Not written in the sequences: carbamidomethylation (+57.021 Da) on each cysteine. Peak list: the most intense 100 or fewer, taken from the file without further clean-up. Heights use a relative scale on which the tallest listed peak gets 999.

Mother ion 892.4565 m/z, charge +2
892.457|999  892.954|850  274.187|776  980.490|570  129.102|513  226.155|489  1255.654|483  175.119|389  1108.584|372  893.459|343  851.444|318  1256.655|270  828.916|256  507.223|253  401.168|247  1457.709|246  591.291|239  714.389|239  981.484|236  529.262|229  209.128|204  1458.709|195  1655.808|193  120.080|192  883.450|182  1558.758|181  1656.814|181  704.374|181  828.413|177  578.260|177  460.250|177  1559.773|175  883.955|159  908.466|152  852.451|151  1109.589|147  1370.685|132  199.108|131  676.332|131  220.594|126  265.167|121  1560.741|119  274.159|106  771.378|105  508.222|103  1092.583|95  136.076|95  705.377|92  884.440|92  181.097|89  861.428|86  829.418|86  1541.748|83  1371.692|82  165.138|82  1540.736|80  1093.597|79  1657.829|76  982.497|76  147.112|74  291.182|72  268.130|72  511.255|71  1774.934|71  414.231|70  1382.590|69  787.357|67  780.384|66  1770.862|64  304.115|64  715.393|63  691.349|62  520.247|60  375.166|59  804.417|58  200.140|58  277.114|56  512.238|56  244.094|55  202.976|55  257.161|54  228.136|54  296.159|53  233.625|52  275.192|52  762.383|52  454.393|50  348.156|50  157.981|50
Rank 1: KPTSDFKEFLMGEVR
Match confidence: 0.99
Alternatives: none close
Calculated mass: 1782.8975 Da; Precursor error: +0.6 ppm; Explained intensity: 75%; Bonds covered: 14 of 14; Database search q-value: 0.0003; Observed mass: 1782.898 Da
Peaks accounted for: 120.080 (imm F); 175.119 (y1); 181.097 (PT-H2O internal); 199.108 (PT internal); 209.128 (b2-NH3); 226.155 (b2); 257.161 (y2-NH3); 274.187 (y2); 275.192 (y2 iso1); 304.115 (TSD internal); 401.168 (PTSD internal); 414.231 (b4); 460.250 (y4); 511.255 (b5-H2O); 512.238 (b5-NH3); 529.262 (b5); 591.291 (y5); 676.332 (b6); 691.349 (b12++); 704.374 (y6); 705.377 (y6 iso1); 771.378 (y13-NH3++); 804.417 (b7); 828.413 (y14++); 828.916 (y14++ iso1); 829.418 (y14++ iso2); 851.444 (y7); 852.451 (y7 iso1); 883.450 (p-H2O++); 883.955 (p-H2O++ iso1); 892.457 (p++); 892.954 (p++ iso1); 893.459 (p++ iso2); 980.490 (y8); 981.484 (y8 iso1); 1108.584 (y9); 1109.589 (y9 iso1); 1255.654 (y10); 1256.655 (y10 iso1); 1370.685 (y11); 1371.692 (y11 iso1); 1457.709 (y12); 1458.709 (y12 iso1); 1540.736 (y13-H2O); 1541.748 (y13-NH3); 1558.758 (y13); 1559.773 (y13 iso1); 1655.808 (y14); 1656.814 (y14 iso1); 1657.829 (y14 iso2)

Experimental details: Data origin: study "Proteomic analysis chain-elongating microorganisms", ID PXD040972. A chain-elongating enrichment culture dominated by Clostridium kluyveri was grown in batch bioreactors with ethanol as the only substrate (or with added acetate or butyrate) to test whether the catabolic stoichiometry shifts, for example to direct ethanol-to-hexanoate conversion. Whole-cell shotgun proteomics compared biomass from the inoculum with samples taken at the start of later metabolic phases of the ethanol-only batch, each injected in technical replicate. Recorded for this sample: organism: Clostridium kluyveri-dominated enrichment culture; material: cell pellet; medium: mineral medium. Enzymatic digestion was performed using trypsin. MS2 spectra: HCD, acquired on Q Exactive.